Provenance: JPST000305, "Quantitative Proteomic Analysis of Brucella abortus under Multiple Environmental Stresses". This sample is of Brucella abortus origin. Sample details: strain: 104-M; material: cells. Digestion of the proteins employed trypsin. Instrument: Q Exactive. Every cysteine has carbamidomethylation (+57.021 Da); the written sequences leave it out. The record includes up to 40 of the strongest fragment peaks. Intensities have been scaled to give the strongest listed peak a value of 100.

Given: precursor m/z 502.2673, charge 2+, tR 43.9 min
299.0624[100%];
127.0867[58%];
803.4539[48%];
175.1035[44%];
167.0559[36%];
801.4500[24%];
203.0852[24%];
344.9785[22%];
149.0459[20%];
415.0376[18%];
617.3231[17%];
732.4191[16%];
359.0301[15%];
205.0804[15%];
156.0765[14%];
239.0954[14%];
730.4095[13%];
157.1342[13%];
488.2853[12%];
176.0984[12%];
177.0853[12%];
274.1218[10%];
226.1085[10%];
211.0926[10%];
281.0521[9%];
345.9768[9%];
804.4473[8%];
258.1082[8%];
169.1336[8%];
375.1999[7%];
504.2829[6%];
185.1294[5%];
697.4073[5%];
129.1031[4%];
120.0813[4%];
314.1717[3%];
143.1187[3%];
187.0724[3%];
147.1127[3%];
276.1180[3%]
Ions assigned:
| m/z | ion |
|---|---|
| 375.1999 | y3 +AER |
| 488.2853 | y4 +L |
| 617.3231 | y5 +E |
| 730.4095 | y6 +L |
| 801.4500 | y7 +A |
| 203.0852 | b2 +AM |
| 274.1218 | b3 +A |
Best match: AMALELAER
Chance of being right: 99%
Mods: none; Error: +3.2 ppm; Explained intensity: 16%; Bonds covered: 5 of 8; From protein: Oxidoreductase, short-chain dehydrogenase/reductase family (BruAb2_0455, Q578Q6); Residues: 166-174; Measured neutral mass: 1002.520 Da; Residues the ladder does not order: A1-M2, A7-R9